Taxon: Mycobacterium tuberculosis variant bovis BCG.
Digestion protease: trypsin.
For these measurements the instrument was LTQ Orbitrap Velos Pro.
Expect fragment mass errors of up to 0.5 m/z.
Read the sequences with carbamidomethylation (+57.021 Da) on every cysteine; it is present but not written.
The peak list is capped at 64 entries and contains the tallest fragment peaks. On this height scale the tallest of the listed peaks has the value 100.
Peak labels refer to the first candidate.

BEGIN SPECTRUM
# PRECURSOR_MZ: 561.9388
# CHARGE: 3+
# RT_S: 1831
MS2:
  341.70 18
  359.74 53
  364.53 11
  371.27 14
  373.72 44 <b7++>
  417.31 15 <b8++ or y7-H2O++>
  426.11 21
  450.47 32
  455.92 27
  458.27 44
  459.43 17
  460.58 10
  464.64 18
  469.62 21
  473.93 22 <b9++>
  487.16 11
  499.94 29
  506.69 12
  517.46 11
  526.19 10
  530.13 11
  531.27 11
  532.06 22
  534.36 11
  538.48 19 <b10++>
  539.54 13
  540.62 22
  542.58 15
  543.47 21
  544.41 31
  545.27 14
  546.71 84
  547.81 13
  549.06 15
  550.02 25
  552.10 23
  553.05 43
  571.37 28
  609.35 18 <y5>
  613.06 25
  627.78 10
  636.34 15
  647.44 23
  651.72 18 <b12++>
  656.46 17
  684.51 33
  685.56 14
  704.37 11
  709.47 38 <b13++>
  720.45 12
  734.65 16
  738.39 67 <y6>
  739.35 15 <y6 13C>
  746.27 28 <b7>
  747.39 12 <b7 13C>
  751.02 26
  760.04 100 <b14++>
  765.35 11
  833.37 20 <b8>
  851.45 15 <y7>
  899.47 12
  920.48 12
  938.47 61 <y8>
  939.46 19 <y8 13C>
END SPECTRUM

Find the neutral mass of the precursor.
1682.795 Da [(m/z − 1.00728) × 3].

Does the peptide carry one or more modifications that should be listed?
Yes, specifically oxidation on M5.

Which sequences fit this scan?
TGHGM[Oxidation]FVSIEKVDTF
Confidence in the match: firm, 99%
Alternatives: nothing close